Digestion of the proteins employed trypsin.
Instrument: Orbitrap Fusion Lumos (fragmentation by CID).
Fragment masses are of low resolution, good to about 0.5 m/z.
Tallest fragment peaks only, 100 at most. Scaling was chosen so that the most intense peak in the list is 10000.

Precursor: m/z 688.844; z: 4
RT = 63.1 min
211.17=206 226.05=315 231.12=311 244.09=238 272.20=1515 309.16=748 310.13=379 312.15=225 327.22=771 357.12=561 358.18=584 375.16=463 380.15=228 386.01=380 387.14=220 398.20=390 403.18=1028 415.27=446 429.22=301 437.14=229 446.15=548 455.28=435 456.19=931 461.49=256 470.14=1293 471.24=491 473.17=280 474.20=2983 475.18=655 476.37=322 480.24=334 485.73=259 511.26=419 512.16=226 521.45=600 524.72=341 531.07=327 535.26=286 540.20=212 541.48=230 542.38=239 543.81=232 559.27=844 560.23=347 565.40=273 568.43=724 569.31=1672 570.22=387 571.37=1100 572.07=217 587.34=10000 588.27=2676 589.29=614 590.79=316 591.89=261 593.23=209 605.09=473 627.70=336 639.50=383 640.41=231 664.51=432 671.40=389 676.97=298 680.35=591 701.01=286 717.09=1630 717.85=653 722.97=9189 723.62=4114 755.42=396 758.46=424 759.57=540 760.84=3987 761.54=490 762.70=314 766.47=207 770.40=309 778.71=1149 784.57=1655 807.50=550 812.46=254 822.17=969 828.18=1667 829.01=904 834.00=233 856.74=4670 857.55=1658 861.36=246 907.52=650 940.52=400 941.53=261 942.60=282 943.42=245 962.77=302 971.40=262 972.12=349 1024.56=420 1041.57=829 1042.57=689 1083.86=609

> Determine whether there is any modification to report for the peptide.
The answer is no.

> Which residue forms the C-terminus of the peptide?
R, arginine.

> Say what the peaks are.
  312.15 y2+
  758.46 y13++
  856.74 y15++
  571.37 y15+++
  722.97 y20+++
  760.84 y21+++
  828.18 y23+++
  272.20 b3+
  403.18 b4+
  474.20 b5+
  587.34 b6+
  812.46 b8+
  940.52 b10+
  1041.57 b11+
  456.19 b5-H2O+
  569.31 b6-H2O+
  1024.56 b11-NH3+
  559.27 a6+
  475.18 b5+ isotope
  570.22 b6-H2O+ isotope
  588.27 b6+ isotope
  941.53 b10+ isotope
  1042.57 b11+ isotope

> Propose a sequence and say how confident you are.
GDVMALPQGATPVDFAYAVHTEIGHR
Estimated probability: 99%
Other possibilities: none